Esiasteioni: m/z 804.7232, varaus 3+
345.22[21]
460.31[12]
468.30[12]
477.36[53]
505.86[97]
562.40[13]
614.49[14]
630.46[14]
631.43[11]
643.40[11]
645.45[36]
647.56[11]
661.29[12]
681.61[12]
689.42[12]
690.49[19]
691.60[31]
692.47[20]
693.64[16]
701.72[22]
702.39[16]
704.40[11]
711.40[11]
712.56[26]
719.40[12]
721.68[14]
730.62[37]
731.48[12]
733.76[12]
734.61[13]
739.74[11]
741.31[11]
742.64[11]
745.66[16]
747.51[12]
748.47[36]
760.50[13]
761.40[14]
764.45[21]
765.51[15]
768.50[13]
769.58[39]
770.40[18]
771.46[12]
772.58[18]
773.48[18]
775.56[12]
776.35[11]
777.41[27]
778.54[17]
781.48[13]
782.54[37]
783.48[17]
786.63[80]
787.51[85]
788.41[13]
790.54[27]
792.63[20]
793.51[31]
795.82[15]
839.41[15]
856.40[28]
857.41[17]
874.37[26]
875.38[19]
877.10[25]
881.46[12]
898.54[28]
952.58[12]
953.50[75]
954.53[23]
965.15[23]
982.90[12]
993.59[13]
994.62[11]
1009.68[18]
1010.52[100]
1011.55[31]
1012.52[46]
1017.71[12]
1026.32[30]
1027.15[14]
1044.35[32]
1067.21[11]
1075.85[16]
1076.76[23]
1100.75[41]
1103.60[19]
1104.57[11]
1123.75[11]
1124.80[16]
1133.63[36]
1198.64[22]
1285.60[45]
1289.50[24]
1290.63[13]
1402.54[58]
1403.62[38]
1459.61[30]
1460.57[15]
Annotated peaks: {"y8": 856.40, "y9": 953.50, "y9^2+": 477.36, "y10": 1010.52, "y10^2+": 505.86, "y11^2+": 562.40, "y16^2+": 877.10, "y19^2+": 1026.32, "b8": 874.37, "b11": 1289.50, "b12": 1402.54, "b12^2+": 701.72, "b13": 1459.61, "b13^2+": 730.62, "b21^2+": 1133.63, "y7-18": 741.31, "y8-17": 839.41, "b11^2+ or y6": 645.45, "y8 iso1": 857.41, "y9 iso1": 954.53, "y10 iso1": 1011.55, "b11 iso1": 1290.63, "b12 iso1": 1403.62, "b13 iso1": 1460.57}
Top candidate: NFVNGQDVNDWIGPPNNN(deam)GVIK
ID confidence: fair, 70%
Competing matches: NFVNGQDVNDWIGPPNN(deam)NGVIK - speculative, 15%; NFVNGQDVNDWIGPPN(deam)NNGVIK - speculative, 10%
Too few site-determining ions to place the modification firmly.

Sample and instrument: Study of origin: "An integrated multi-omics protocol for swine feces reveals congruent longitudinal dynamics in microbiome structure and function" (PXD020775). Origin (species): Sus scrofa domesticus. Conditions of this sample: strain: German landrace; material: feces; health: healthy; time: day 30; extract: TRIzol protein extract, in-gel tryptic digest; fraction: gel slice 05. Digestion: trypsin. Acquired on LTQ Orbitrap Velos with CID. Fragment masses are of low resolution, good to about 0.5 m/z.